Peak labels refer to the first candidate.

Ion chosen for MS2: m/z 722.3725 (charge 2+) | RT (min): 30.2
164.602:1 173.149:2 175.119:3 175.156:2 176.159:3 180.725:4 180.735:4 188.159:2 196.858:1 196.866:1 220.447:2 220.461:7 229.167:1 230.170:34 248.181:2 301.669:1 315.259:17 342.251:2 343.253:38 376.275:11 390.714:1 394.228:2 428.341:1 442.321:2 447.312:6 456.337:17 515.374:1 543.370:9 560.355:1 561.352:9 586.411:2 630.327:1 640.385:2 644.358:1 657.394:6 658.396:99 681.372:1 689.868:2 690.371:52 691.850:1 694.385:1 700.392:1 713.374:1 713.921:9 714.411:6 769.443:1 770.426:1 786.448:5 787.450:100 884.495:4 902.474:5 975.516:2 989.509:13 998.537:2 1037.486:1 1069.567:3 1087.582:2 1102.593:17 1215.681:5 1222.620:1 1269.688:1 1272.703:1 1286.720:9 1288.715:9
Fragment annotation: y1 = 175.12 | whole tag = 230.17 | a1 = 315.26 | b1 = 343.25 | b2 = 442.32 | a3 = 515.37 | b3 = 543.37 | b4-18 = 640.39 | b4 = 658.40 | precursor-64(2+) = 690.37 | b7 = 975.52 | y9-64 = 1037.49
Interpretation: [TMT6plex]-LVTDTSEFM[Oxidation]R
P(correct): 0.95
PTMs: a TMT 6/10/11-plex tag on the N-terminus and oxidation on M9
Calculated mass: 1442.7278 Da
Mass error: +1.8 ppm
Cleavages seen: 6 of 9
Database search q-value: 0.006
Protein: Serine/threonine protein kinase (DQK91_17590, A0A6P1ZDN5)
Protein positions: 24-33
Protein's organism: Oceanidesulfovibrio marinus
Precursor neutral mass: 1442.730 Da
Order taken from the database: T5-E7, F8-M9

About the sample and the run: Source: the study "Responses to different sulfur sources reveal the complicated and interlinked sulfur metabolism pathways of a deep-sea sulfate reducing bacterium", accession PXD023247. Sample species: Oceanidesulfovibrio marinus. The sample: run type: fraction series; strain: CS1; material: cells. The proteins had been digested by trypsin. MS instrument: Q Exactive Plus | fragmentation: HCD.